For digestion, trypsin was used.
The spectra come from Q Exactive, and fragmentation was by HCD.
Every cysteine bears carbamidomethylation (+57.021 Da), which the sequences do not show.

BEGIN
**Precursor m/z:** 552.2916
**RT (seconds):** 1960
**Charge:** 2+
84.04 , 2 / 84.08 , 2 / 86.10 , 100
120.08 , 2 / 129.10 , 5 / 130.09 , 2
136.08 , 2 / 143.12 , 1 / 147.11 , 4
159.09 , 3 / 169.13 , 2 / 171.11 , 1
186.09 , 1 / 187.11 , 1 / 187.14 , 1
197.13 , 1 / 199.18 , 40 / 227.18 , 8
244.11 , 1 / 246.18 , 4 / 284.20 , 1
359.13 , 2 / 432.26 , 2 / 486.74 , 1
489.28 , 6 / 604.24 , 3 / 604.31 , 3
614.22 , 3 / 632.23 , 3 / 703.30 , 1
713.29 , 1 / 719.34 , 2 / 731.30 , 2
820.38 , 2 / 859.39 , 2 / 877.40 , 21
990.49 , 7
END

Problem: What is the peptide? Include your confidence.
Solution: {"ILGTDDGWVK": "99%"}

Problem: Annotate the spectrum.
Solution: K-NH3 immonium 84.08; L/I immonium 86.10; y1-H2O 129.10; y1-NH3 130.09; int LG-CO 143.12; y1 147.11; W immonium 159.09; int LG 171.11; a2 199.18; b2 227.18; int GW 244.11; y2 246.18; b3 284.20; int DGW 359.13; y3 432.26; y9-H2O++ 486.74; y4 489.28; y5 604.31; y6 719.34; y7 820.38; y8-H2O 859.39; y8 877.40; y9 990.49

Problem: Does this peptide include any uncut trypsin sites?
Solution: No, none.

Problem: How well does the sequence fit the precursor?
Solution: The m/z should be 552.2902 in theory, so the error is +2.5 ppm.

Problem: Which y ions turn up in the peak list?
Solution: y1, y2, y3, y4, y5, y6, y7, y8 and y9.

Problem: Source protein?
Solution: Glutamate synthase (NADPH), homotetrameric (Cthe_0372, A3DCD1, Acetivibrio thermocellus), residues 344 to 353; the same sequence is also encoded elsewhere (other genes: 1).